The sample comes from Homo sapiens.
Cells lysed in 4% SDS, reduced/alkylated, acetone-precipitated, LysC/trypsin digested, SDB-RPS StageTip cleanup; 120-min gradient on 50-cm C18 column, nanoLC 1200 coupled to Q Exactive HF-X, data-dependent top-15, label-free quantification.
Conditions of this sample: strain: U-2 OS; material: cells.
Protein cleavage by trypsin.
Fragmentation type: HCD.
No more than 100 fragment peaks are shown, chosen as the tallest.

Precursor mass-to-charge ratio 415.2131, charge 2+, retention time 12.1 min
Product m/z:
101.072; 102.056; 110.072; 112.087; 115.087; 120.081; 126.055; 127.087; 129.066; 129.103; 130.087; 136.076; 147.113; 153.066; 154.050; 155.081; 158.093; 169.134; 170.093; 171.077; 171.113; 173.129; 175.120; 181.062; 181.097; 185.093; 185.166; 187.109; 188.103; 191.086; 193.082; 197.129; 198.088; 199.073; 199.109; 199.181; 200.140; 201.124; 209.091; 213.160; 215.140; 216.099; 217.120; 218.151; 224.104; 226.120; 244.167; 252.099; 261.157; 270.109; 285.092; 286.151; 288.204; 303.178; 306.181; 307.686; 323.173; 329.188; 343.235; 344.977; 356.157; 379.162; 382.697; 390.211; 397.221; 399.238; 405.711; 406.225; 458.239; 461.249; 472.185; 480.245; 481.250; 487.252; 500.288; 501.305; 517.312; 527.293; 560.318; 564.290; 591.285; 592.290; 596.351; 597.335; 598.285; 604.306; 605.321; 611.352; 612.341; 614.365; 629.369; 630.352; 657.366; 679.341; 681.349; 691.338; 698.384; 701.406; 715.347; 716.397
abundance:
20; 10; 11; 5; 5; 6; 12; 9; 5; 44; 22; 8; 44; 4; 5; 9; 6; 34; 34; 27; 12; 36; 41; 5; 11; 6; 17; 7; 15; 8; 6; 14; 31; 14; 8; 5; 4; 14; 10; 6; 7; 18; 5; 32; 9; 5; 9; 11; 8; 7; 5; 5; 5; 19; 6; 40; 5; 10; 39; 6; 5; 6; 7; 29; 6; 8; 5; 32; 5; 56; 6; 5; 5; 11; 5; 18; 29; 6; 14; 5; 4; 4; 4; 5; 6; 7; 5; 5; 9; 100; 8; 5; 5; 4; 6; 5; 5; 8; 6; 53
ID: GASGVEPGR, 90%
Modifications: none
Elemental formula: C33H56N12O13
Monoisotopic mass: 828.4090 Da
Bond coverage: 5 of 8
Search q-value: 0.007
Source protein: Microspherule protein 1 (MCRS1, Q96EZ8)
Organism: Homo sapiens
Measured neutral mass: 828.412 Da
Residues whose order the peaks leave open: G1-A2, G4-V5, E6-P7
What each peak is: 101.072 [a2] | 102.056 [immonium E] | 112.087 [immonium R-NH3] | 129.066 [b2] | 158.093 [y1-NH3] | 175.120 [y1] | 188.103 [a3] | 198.088 [b3-H2O] | 216.099 [b3] | 458.239 [y4] | 598.285 [b7]